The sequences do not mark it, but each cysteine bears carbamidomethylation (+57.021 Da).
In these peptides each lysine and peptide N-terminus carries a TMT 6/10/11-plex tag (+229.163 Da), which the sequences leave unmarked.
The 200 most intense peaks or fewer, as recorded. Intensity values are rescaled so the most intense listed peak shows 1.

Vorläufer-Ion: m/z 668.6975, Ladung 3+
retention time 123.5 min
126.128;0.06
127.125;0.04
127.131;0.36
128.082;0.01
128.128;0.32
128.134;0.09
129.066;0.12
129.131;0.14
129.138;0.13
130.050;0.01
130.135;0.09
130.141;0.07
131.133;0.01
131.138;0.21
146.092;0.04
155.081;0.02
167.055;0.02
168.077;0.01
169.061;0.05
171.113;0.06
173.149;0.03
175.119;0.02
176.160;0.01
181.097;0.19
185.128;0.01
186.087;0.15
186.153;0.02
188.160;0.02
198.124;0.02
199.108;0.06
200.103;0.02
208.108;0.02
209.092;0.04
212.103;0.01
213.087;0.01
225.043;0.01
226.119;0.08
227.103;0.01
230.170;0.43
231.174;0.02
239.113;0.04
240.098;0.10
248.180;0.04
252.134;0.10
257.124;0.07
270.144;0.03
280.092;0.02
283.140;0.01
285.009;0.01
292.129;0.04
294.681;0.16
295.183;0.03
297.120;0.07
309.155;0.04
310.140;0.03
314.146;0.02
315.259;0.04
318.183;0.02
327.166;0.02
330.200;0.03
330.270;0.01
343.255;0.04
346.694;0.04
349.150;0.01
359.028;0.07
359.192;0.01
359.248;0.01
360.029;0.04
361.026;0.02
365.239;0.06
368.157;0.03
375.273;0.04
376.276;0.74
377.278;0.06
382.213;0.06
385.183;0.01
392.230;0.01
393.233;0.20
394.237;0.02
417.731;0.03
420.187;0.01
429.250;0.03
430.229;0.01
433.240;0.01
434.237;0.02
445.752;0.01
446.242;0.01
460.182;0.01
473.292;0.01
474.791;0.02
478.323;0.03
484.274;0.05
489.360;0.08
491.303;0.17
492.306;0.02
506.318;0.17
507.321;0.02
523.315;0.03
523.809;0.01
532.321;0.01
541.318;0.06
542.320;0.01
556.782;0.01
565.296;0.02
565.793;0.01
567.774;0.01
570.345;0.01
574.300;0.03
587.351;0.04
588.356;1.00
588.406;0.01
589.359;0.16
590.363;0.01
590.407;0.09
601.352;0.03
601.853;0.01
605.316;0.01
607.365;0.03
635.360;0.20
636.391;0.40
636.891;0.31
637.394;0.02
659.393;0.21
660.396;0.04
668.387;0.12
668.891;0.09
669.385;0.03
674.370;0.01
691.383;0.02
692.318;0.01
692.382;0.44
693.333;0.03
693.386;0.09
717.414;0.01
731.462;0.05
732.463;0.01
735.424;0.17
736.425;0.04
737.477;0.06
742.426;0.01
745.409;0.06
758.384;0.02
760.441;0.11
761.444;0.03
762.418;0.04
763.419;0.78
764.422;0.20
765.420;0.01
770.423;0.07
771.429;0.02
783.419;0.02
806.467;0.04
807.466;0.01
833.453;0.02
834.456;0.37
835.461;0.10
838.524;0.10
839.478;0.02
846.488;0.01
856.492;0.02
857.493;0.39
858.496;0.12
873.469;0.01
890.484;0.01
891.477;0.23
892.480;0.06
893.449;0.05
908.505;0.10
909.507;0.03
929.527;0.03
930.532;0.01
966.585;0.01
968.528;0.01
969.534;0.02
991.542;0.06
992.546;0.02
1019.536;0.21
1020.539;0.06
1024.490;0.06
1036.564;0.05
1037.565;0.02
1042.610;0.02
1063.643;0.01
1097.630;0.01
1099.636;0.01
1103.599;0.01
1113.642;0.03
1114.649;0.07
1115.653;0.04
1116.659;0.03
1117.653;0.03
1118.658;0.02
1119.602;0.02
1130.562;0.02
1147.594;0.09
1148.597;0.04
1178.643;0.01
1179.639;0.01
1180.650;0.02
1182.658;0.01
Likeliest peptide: YLEGAAGQQPTAPDK, 0.99
Formula: C83[13C]8H144N20[15N]2O28
Precursor mass error: -1.1 ppm
Share of listed intensity explained: 72%
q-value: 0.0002
Protein: Sodium-dependent phosphate transport protein 2B (SLC34A2, O95436)
Location: 17-31
Taxon: Homo sapiens
Measured neutral mass: 2003.071 Da
Marked peaks:
y1 376.276
y2 491.303
y3 588.356
y3^2 294.681
y4 659.393
y4^2 330.200
y5 760.441
y6 857.493
y6^2 429.250
b1 393.233
b2 506.318
b3 635.360
b4 692.382
b5 763.419
b6 834.456
b7 891.477
b8 1019.536
b9 1147.594
y1-NH3 359.248
y2-H2O 473.292
y3-H2O 570.345
y5-H2O 742.426
y6-H2O 839.478
y7-NH3 968.528
y7-H2O^2 484.274
b4-H2O 674.370
b5-H2O 745.409
b7-H2O 873.469
b9-NH3 1130.562
a1 365.239
a2 478.323
a3 607.365
a5 735.424
a8 991.542
a9 1119.602
internal GA 129.066
internal PT-CO 171.113
internal PT-H2O 181.097
internal GQ 186.087
internal QP-CO 198.124
internal PT 199.108
internal GAA 200.103
internal PD 213.087
internal QP 226.119
internal PTA-H2O 252.134
internal QQ 257.124
internal PTA 270.144
internal QPT-H2O 309.155
internal GQQ 314.146
internal QPT 327.166
internal AGQQ 385.183
tag ion 230.170
tag reporter 126.128
tag reporter 127.125
tag reporter 127.131
tag reporter 128.128
tag reporter 128.134
tag reporter 129.131
tag reporter 129.138
tag reporter 130.135
tag reporter 130.141
tag reporter 131.133
tag reporter 131.138
tag ion M+1 231.174
y3^2 M+1 295.183
y1 M+1 377.278
b1 M+1 394.237
y2 M+1 492.306
b2 M+1 507.321
y3 M+1 589.359
y3 M+2 590.363
y4 M+1 660.396
b4 M+1 693.386
a5 M+1 736.425
y5 M+1 761.444
b5 M+1 764.422
b5 M+2 765.420
b6 M+1 835.461
y6 M+1 858.496
b7 M+1 892.480
a8 M+1 992.546
b8 M+1 1020.539
b9 M+1 1148.597

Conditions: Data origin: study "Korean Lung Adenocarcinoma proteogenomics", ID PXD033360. In terms of species, the sample is from Homo sapiens. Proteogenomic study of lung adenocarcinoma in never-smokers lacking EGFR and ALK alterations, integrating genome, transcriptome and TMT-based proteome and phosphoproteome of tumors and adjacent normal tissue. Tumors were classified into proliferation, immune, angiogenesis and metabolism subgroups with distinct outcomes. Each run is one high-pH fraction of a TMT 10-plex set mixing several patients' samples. Recorded for this sample: material: lung tissue; clinical group: never-smoker lung adenocarcinoma without EGFR or ALK alteration; extract: tryptic peptides, high-pH reversed-phase fraction, global proteome; fraction: 9. Protein cleavage by trypsin. For these measurements the instrument was Q Exactive and fragmentation was done by HCD.